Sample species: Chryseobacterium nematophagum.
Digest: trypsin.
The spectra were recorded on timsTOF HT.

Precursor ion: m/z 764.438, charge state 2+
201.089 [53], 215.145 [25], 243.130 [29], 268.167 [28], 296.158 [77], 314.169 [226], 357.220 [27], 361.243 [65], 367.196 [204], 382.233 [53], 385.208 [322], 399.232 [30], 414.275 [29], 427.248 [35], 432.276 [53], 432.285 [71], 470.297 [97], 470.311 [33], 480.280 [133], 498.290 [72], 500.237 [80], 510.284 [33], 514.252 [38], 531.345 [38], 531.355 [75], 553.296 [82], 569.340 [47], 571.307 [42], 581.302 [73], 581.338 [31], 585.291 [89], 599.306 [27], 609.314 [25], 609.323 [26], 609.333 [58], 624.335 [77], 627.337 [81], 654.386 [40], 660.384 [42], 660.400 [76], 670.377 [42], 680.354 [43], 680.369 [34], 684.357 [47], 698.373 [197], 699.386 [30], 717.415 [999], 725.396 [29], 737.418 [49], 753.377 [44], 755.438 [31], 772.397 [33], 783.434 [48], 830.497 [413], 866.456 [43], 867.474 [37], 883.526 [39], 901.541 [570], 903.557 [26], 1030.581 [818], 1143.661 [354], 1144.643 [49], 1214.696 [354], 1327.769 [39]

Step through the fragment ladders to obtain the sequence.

The precursor's neutral mass is 1526.861 Da, given m/z 764.438 and charge 2+.

The y ladder begins at 19.018 (water plus a proton) and is read from the C-terminus:
y? 361.243: +342.225 = a stretch that the mass alone does not identify
y? 432.285: +71.042 = A
y? 531.355: +99.070 = V
y? 660.400: +129.045 = E
y? 717.415: +57.015 = G
y? 830.497: +113.082 = L/I
y? 901.541: +71.044 = A
y? 1030.581: +129.040 = E
y? 1143.661: +113.080 = L/I
y? 1214.696: +71.035 = A
y? 1327.769: +113.073 = L/I
Beyond the last y ion, up to the whole peptide (MH+): 200.10 = possibly L/I + S, or T + V (order not shown)

b ladder as read from the N-terminus, with a proton (1.007) as the base:
b2 201.089: +200.082 = possibly A + E (order not shown)
b3 314.169: +113.080 = L/I
b4 385.208: +71.039 = A
b5 498.290: +113.082 = L/I
b6 627.337: +129.047 = E
b7 698.373: +71.036 = A

Sequence with mass gaps: [200.082 Da]LALEALGEVA[342.225 Da]. I and L are not distinguished.

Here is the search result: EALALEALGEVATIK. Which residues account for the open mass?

EA accounts for the 200.082 gap (calc. 200.080).
TIK accounts for the 342.225 gap (calc. 342.227).
Whole peptide: calculated 1526.856 Da, measured 1526.861.

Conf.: 99%
Annotated peaks:
* 201.089 = b2
* 296.158 = b3-H2O
* 314.169 = b3
* 361.243 = y3
* 367.196 = b4-H2O
* 385.208 = b4
* 414.275 = y4-H2O
* 432.285 = y4
* 470.297 = a5
* 480.280 = b5-H2O
* 498.290 = b5
* 531.355 = y5
* 609.323 = b6-H2O
* 627.337 = b6
* 660.400 = y6
* 670.377 = a7
* 680.354 = b7-H2O
* 698.373 = b7
* 717.415 = y7
* 755.438 = precursor-H2O(2+)
* 830.497 = y8
* 883.526 = y9-H2O
* 901.541 = y9
* 1030.581 = y10
* 1143.661 = y11
* 1214.696 = y12
* 1327.769 = y13